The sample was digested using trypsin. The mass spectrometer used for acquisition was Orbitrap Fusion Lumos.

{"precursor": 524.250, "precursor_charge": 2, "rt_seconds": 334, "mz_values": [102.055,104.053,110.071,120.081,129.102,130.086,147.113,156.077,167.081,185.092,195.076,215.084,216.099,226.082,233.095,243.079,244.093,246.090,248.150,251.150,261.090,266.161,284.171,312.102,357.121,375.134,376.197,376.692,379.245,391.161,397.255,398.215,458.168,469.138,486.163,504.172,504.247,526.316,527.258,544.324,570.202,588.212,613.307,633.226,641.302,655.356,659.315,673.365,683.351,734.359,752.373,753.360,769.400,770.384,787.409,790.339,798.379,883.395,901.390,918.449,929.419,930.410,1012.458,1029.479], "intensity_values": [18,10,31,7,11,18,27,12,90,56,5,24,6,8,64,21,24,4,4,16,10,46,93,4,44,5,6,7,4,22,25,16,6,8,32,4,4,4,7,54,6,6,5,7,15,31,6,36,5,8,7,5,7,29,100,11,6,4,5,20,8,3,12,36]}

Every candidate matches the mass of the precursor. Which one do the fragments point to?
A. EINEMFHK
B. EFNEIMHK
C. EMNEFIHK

The answer is C.

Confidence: very high
Peaks accounted for: a1+ = 102.055 | Imm-M = 104.053 | Imm-H = 110.071 | Imm-F = 120.081 | y1-H2O+ = 129.102 | y1-NH3+ = 130.086 | y1+ = 147.113 | NE-CO internal = 216.099 | NE-H2O internal = 226.082 | a2+ = 233.095 | b2-H2O+ = 243.079 | NE internal = 244.093 | MN internal = 246.090 | IH internal = 251.150 | b2+ = 261.090 | y2-H2O+ = 266.161 | y2+ = 284.171 | b3-H2O+ = 357.121 | b3+ = 375.134 | y3-H2O+ = 379.245 | NEF internal = 391.161 | y3+ = 397.255 | FIH internal = 398.215 | b4-H2O+ = 486.163 | b4+ = 504.172 | NEFI internal = 504.247 | y4-H2O+ = 526.316 | EFIH internal = 527.258 | y4+ = 544.324 | b5-H2O+ = 633.226 | y5-H2O+ = 655.356 | y5+ = 673.365 | y6-H2O+ = 769.400 | y6-NH3+ = 770.384 | y6+ = 787.409 | b7+ = 901.390 | y7+ = 918.449